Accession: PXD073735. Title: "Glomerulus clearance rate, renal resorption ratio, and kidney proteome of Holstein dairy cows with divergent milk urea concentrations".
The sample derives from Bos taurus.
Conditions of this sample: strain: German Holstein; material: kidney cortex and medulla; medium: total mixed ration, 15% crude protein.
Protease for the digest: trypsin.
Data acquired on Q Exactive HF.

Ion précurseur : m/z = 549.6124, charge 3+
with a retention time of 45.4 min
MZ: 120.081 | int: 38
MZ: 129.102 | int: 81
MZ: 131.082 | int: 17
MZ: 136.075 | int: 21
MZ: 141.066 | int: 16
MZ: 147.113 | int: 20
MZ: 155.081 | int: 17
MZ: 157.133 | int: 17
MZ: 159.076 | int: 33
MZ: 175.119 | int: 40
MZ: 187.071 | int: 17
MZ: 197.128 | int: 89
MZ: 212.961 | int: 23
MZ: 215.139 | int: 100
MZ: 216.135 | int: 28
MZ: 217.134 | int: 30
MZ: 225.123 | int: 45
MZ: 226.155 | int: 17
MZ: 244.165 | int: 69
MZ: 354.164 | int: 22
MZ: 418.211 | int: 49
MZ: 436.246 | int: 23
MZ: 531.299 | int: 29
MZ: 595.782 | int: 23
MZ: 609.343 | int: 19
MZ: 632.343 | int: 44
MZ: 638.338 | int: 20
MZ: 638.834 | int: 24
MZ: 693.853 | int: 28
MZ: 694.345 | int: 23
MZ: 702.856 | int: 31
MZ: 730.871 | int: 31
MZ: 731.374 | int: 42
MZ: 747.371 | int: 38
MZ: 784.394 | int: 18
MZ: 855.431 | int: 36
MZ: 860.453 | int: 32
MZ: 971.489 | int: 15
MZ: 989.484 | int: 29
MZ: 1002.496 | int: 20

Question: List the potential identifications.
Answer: ELEASKELDTIC[Propionamide]PK (0.99)

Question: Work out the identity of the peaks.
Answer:
* 129.102 = y(1)-H2O
* 131.082 = AS-CO internal
* 141.066 = AS-H2O internal
* 147.113 = y(1)
* 159.076 = AS internal
* 215.139 = a(2)
* 216.135 = SK internal
* 225.123 = b(2)-H2O
* 226.155 = y(2)-H2O
* 244.165 = y(2)
* 354.164 = b(3)-H2O
* 418.211 = y(3)
* 531.299 = y(4)
* 632.343 = y(5)
* 638.338 = y(11)++
* 638.834 = y(11)++ 13C
* 693.853 = y(12)-H2O++
* 694.345 = y(12)-NH3++
* 702.856 = y(12)++
* 747.371 = y(6)
* 860.453 = y(7)
* 971.489 = y(8)-H2O
* 989.484 = y(8)

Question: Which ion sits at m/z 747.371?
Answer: m/z 747.371: y(6), the last 6 residues (DTICPK), charge 1+.

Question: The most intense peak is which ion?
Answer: The m/z 215.139 peak is a(2), meaning the first 2 residues (EL), charge 1+, minus CO.

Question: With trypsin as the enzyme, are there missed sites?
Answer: Yes; the enzyme missed 1, after K6.